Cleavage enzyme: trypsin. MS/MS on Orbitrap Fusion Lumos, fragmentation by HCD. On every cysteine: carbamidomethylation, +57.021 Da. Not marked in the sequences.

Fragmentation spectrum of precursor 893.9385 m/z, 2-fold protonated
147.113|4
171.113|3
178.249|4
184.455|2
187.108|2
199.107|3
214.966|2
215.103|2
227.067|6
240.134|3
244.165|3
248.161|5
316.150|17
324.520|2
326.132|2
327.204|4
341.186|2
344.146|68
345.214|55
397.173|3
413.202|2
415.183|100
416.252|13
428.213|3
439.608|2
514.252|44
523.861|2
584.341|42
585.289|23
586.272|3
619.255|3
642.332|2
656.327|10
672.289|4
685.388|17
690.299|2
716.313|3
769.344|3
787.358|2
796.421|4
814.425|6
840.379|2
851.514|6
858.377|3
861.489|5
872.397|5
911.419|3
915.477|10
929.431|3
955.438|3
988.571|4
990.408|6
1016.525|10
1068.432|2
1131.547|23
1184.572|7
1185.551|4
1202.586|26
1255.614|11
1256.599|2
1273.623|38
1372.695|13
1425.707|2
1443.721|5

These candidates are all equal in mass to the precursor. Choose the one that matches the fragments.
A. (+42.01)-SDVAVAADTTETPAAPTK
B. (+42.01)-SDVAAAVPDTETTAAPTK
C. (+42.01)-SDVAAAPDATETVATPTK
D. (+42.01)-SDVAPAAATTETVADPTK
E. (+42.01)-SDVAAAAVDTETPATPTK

The answer is (+42.01)-SDVAVAADTTETPAAPTK, option A. Ion matches (b and y): 20 for A, 10 for B, 9 for C, 8 for D and 7 for E.

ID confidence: 99%
Fragment ions: 147.113 [y1], 171.113 [int(VA)], 187.108 [int(DV-CO)], 199.107 [int(TP)], 215.103 [int(DV)], 227.067 [b2-H2O], 240.134 [int(PAA)], 248.161 [y2], 316.150 [a3], 326.132 [b3-H2O], 327.204 [y3-H2O], 344.146 [b3], 345.214 [y3], 397.173 [b4-H2O], 415.183 [b4], 416.252 [y4], 514.252 [b5], 584.341 [y6], 585.289 [b6], 656.327 [b7], 685.388 [y7], 796.421 [y8-H2O], 814.425 [y8], 872.397 [b9], 915.477 [y9], 955.438 [b10-H2O], 1016.525 [y10], 1131.547 [y11], 1184.572 [y12-H2O], 1185.551 [y12-NH3], 1202.586 [y12], 1255.614 [y13-H2O], 1256.599 [y13-NH3], 1273.623 [y13], 1372.695 [y14], 1425.707 [y15-H2O], 1443.721 [y15]